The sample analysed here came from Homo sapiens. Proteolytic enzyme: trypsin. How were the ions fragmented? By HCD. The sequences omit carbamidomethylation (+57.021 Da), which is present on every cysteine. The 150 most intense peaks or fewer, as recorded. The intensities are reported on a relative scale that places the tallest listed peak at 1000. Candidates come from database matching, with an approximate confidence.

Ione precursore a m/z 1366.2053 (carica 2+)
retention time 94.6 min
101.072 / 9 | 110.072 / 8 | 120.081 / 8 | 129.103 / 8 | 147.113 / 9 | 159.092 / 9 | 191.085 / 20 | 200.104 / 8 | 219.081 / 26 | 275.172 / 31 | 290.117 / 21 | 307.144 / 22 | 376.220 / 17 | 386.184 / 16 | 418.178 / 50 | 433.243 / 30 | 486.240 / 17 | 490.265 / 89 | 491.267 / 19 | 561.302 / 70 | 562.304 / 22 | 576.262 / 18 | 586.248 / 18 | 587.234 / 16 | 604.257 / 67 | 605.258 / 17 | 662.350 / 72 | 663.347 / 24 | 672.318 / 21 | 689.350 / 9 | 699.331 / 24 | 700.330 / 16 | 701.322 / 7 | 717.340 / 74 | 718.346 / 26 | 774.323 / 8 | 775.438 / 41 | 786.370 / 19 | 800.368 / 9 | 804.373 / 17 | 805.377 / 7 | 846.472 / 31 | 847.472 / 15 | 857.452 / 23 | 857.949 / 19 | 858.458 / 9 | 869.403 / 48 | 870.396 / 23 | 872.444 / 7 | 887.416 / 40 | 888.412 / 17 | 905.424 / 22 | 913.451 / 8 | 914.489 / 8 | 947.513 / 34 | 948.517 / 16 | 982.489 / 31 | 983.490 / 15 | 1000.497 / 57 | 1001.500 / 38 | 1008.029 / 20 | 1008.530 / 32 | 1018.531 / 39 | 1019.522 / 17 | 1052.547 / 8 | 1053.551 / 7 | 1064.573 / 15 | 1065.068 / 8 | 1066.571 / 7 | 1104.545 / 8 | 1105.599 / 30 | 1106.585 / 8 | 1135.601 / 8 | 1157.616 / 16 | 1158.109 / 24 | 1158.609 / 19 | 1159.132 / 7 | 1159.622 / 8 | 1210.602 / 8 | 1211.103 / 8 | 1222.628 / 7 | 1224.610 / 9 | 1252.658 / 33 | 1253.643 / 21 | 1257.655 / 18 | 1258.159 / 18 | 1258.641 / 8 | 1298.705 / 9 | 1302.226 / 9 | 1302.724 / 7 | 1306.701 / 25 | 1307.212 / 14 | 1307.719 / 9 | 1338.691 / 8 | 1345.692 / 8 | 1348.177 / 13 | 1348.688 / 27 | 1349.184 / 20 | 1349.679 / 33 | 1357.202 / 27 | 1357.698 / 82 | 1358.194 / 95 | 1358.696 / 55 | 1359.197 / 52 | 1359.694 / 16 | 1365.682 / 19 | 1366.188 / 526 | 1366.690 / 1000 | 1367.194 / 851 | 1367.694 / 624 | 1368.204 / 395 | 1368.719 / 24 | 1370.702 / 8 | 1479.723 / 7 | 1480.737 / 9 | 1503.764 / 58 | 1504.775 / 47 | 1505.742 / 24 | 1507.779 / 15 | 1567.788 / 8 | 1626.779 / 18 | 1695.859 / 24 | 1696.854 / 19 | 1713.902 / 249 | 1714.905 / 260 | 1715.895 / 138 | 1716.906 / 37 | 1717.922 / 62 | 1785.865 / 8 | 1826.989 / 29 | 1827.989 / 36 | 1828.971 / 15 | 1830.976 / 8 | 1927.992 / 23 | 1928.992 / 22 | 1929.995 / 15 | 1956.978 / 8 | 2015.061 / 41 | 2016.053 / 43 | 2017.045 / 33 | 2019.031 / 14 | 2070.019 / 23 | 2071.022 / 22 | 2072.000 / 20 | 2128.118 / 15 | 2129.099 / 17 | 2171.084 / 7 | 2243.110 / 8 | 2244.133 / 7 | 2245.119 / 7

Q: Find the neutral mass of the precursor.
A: Result 2730.396 Da; calc: (m/z − 1.00728) × 2.

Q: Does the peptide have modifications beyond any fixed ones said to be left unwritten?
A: No, none to report.

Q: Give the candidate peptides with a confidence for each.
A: SMAQWLSTLPIHNFSATALTAGGTGAK
Confidence: almost certain

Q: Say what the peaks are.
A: y18+i (1714.91) | y18 (1713.90) | y18+2i (1715.90) | prec-NH3²⁺+i (1358.19) | y6 (490.27) | prec-NH3²⁺ (1357.70) | b6 (717.34) | y8 (662.35) | y7 (561.30) | b5 (604.26) | y16 (1503.76) | b9-H2O (1000.50) | prec-NH3²⁺+2i (1358.70) | prec-NH3²⁺+3i (1359.20) | b4 (418.18) | y16+i (1504.78) | y21+i (2016.05) | y9 (775.44) | y21 (2015.06) | b8-H2O (887.42) | b9-H2O+i (1001.50) | y18+3i (1716.91) | y19+i (1827.99) | y11 (947.51) | y21+2i (2017.05) | y14 (1252.66) | y21²⁺+i (1008.53) | y3 (275.17) | y10 (846.47) | y13 (1105.60) | y5 (433.24) | y19 (1826.99) | b12-NH3 (1348.69) | prec-H2O²⁺ (1357.20) | b2 (219.08) | b6+i (718.35) | b15-H2O (1695.86) | y8+i (663.35) | y23²⁺+i (1158.11) | b6-H2O (699.33) | y18²⁺ (857.45) | y7+i (562.30) | b8 (905.42) | b3 (290.12) | y21²⁺ (1008.03) | a2 (191.09) | y23²⁺+2i (1158.61) | y6+i (491.27) | b15-H2O+i (1696.85) | y18²⁺+i (857.95) | b7-H2O (786.37) | b5-H2O (586.25) | a5 (576.26) | b7 (804.37) | y4 (376.22) | b5+i (605.26) | b8-H2O+i (888.41) | y11+i (948.52) | y23²⁺ (1157.62) | b5-NH3 (587.23) | internal-AQW (386.18) | b6-H2O+i (700.33) | y10+i (847.47) | y22 (2128.12) | y22²⁺ (1064.57) | y1 (147.11) | y18²⁺+2i (858.46) | a6 (689.35) | immonium Q (101.07) | immonium W (159.09) | y22²⁺+i (1065.07) | immonium F (120.08) | internal-AQ (200.10) | immonium H (110.07) | y1-H2O (129.10) | b18 (1956.98) | b20 (2171.08) | b7+i (805.38)